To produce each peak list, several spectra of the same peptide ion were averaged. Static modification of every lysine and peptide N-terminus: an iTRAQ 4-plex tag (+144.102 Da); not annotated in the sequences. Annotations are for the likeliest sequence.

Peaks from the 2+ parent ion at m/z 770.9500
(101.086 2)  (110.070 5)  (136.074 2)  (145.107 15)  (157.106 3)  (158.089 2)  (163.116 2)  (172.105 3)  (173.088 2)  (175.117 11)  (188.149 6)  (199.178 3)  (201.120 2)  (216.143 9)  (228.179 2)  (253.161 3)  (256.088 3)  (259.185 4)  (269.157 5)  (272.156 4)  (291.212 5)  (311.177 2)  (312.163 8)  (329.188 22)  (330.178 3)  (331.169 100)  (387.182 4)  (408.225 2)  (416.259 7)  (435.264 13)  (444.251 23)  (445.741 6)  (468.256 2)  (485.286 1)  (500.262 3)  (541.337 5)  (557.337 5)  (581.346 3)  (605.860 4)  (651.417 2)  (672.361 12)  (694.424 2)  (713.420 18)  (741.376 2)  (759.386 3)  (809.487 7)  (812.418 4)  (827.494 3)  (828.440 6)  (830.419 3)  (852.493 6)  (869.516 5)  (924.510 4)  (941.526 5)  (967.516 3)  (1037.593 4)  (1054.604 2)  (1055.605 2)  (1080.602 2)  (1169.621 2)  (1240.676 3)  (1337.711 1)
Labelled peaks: 175.117 y(1), 329.188 y(3), 485.286 y(4), 869.516 y(8), 435.264 y(8)²⁺, 605.860 y(11)²⁺, 216.143 b(1), 331.169 b(2), 444.251 b(3), 557.337 b(4), 672.361 b(5), 759.386 b(6), 830.419 b(7), 157.106 y(1)-H2O, 158.089 y(1)-NH3, 311.177 y(3)-H2O, 312.163 y(3)-NH3, 468.256 y(4)-NH3, 581.346 y(5)-NH3, 694.424 y(6)-NH3, 852.493 y(8)-NH3, 967.516 y(9)-NH3, 1080.602 y(10)-NH3, 741.376 b(6)-H2O, 812.418 b(7)-H2O, 188.149 a(1), 416.259 a(3), 272.156 int(SAL), 387.182 int(LDSA), 145.107 intact tag
Rank 1: ADILDSALLRPGR
Assignment confidence: 0.99
Competing matches: -
Modified residues: only the fixed ones | Calculated monoisotopic mass: 1539.8855 Da | Explained intensity: 70% | Residues whose order the peaks leave open: P11-G12

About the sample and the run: The specimen is from Arabidopsis thaliana. The fragments were produced by HCD.